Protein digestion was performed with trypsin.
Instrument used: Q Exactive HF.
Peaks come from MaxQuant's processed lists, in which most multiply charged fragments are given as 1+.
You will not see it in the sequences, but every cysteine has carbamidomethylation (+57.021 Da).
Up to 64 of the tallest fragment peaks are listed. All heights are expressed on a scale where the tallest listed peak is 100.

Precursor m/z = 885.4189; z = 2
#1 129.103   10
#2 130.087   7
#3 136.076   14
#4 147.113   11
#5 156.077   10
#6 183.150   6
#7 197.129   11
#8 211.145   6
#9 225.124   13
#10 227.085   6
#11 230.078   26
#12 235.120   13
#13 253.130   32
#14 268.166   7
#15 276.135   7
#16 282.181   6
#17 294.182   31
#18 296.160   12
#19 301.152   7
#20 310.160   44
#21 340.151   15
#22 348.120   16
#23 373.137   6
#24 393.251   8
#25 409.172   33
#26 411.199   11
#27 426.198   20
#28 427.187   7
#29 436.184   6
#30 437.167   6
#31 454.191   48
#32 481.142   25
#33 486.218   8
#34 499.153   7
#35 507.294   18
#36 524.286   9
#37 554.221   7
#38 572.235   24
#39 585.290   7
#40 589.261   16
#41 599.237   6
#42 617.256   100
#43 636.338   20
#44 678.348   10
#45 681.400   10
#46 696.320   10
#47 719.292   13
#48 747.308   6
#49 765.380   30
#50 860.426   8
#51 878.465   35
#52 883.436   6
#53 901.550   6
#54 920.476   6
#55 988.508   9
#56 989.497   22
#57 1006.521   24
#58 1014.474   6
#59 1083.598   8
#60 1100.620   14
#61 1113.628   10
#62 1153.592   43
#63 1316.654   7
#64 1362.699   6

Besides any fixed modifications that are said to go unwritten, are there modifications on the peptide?
Yes, the following: cyclisation to pyroglutamate on the N-terminus.

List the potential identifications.
[Gln->pyro-Glu]-QLDNYFQLEENVFK
Confidence in the match: confident

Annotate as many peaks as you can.
129.10 → y1-H2O
130.09 → y1-NH3
136.08 → Y immonium
147.11 → y1
197.13 → a2
225.12 → b2
230.08 → int DN
276.14 → int FQ
294.18 → y2
340.15 → b3
373.14 → int EEN
393.25 → y3
426.20 → a4
436.18 → b4-H2O
437.17 → b4-NH3
454.19 → b4
486.22 → int LEEN
507.29 → y4
589.26 → a5
617.26 → b5
636.34 → y5
747.31 → b6-NH3
765.38 → y6
878.47 → y7
988.51 → y8-H2O
989.50 → y8-NH3
1006.52 → y8
1153.59 → y9
1316.65 → y10

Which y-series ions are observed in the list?
y1, y2, y3, y4, y5, y6, y7, y8, y9 and y10.

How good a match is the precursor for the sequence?
The error is -4.3 ppm relative to the theoretical m/z of 885.4227.

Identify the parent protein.
SLY1 protein (SMACR_07829, A0A8S8ZNL5), residues 416 to 429.

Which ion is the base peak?
Identity of m/z 617.256: b5 - the first 5 residues (QLDNY), charge 1+.